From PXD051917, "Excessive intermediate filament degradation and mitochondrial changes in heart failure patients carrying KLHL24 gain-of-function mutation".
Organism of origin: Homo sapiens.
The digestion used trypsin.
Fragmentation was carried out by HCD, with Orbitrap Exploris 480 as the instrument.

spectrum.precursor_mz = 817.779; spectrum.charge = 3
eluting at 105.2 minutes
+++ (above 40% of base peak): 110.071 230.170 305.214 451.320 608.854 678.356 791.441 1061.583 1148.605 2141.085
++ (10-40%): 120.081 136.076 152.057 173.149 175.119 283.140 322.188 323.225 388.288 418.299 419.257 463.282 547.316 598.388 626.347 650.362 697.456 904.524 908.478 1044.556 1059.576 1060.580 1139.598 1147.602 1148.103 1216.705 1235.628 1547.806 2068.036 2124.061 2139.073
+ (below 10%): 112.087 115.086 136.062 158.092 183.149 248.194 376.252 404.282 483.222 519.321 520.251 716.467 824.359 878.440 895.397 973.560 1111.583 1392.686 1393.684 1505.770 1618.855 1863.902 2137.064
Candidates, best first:
1) [TMTpro]-NQMLISEDSRFEVFK[TMTpro] [99%]
Molecular formula: C97[13C]14H177N23[15N]4O32S | Intensity explained: 40% | Cleavages seen: 10 of 14 | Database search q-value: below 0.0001 | Protein match: Inactive tyrosine-protein kinase 7 (PTK7, Q13308) | Location: 448-462 | Observed mass: 2450.315 Da
Annotation: R-NH3 immonium = 112.09, F immonium = 120.08, tag ion = 305.21, b1 = 419.26, y1 = 451.32, a2 = 519.32, int(SRFE) = 520.25, b2 = 547.32, y2 = 598.39, y7^2 = 608.85, a3 = 650.36, b3 = 678.36, y3 = 697.46, b4 = 791.44, b5 = 904.52, y5 = 973.56, y7 = 1216.71, b8 = 1235.63, y10 = 1547.81